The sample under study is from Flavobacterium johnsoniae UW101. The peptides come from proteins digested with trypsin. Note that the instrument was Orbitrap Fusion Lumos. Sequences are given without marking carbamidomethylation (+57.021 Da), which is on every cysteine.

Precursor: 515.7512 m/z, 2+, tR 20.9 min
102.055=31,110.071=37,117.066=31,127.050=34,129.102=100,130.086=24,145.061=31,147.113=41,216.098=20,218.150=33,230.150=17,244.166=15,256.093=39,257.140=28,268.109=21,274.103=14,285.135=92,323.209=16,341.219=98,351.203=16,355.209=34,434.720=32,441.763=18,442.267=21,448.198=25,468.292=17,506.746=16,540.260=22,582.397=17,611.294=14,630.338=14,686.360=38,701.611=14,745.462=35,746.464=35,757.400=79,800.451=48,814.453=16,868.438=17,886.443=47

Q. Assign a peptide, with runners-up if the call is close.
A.
- GSEAW[Dioxidation]LHAK	90%

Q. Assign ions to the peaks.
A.
- y1-H2O+, 129.102
- y6+, 757.400
- y7+, 886.443
- y1+, 147.113
- b3-H2O+, 256.093
- y5+, 686.360
- immonium H, 110.071
- y3+, 355.209
- b2-H2O+, 127.050
- y2+, 218.150
- y7-H2O++, 434.720
- a2+, 117.066
- b2+, 145.061
- immonium E, 102.055
- y1-NH3+, 130.086
- int(AW[Dioxidation]LH), 540.260
- y4+, 468.292
- y7-H2O+, 868.438
- precursor-H2O++, 506.746
- b3+, 274.103

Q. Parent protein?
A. Hypothetical lipoprotein (Fjoh_1211, A5FKM2), residues 87 to 95.